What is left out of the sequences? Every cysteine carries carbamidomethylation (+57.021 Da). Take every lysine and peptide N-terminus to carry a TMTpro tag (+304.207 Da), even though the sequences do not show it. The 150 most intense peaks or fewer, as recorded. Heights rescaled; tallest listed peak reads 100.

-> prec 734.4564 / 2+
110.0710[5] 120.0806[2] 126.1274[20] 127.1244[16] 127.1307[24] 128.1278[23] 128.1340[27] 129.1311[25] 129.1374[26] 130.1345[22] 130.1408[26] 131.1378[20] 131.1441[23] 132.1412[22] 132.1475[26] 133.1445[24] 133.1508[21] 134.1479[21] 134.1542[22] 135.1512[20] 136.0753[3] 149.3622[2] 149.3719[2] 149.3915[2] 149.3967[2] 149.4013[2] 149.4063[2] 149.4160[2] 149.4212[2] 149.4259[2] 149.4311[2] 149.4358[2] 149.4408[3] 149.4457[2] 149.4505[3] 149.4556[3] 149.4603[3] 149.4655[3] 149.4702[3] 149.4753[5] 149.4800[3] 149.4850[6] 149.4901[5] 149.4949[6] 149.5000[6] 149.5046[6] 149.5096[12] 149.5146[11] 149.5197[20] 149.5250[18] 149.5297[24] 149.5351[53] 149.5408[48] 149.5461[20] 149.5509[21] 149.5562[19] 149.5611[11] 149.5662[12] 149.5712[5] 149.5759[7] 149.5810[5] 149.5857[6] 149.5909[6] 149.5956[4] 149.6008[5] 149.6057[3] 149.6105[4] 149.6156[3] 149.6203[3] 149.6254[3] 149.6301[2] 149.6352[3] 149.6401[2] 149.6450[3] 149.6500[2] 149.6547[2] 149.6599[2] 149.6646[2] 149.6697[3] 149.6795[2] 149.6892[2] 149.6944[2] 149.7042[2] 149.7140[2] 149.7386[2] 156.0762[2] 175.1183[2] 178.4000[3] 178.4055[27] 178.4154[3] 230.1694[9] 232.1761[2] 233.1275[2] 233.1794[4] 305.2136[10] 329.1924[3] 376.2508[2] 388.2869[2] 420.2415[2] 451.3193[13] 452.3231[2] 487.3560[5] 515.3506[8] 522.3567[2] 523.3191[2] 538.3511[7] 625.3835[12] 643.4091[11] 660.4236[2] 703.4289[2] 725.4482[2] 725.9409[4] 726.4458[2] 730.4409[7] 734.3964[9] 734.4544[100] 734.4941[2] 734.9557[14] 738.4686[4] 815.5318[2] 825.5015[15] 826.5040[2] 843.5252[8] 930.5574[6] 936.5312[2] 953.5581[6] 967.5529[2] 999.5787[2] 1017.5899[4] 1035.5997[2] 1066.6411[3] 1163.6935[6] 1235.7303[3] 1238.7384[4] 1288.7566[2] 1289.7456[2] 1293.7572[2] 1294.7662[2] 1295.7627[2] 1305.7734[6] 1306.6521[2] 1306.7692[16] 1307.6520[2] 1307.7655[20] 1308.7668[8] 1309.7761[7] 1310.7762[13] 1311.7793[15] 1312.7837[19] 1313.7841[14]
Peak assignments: 451.3193 [y1 +K], 538.3511 [y2 +S], 625.3835 [y3 +S], 738.4686 [y4 +L], 825.5015 [y5 +S], 953.5581 [y6 +Q], 1066.6411 [y7 +L], 515.3506 [b2 +PL], 643.4091 [b3 +Q], 730.4409 [b4 +S], 843.5252 [b5 +L], 930.5574 [b6 +S], 1017.5899 [b7 +S], 936.5312 [y6-NH3], 999.5787 [b7-H2O], 487.3560 [a2], 815.5318 [a5], 725.4482 [p-H2O 2+], 725.9409 [p-NH3 2+], 734.4544 [p 2+], 305.2136 [whole tag], 126.1274 [tag reporter], 127.1244 [tag reporter], 127.1307 [tag reporter], 128.1278 [tag reporter], 128.1340 [tag reporter], 129.1311 [tag reporter], 129.1374 [tag reporter], 130.1345 [tag reporter], 130.1408 [tag reporter], 131.1378 [tag reporter], 131.1441 [tag reporter], 132.1412 [tag reporter], 132.1475 [tag reporter], 133.1445 [tag reporter], 133.1508 [tag reporter], 134.1479 [tag reporter], 134.1542 [tag reporter], 135.1512 [tag reporter], 452.3231 [y1 M+1], 726.4458 [p-NH3 2+ M+1], 734.9557 [p 2+ M+1], 826.5040 [y5 M+1]
Best hit: PLQSLSSK (near certain)
Chemical formula: C53[13C]14H116N12[15N]4O19
Calculated mass: 1466.8954 Da
Precursor error: +2.0 ppm
Bonds covered: 7 of 7
Taxon: Homo sapiens
Residues whose order the peaks leave open: none

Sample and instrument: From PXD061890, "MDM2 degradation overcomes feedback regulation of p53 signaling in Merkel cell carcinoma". Species sampled: Homo sapiens. Peptides were produced with trypsin as the protease. Fragmentation: HCD; instrument: Orbitrap Fusion Lumos.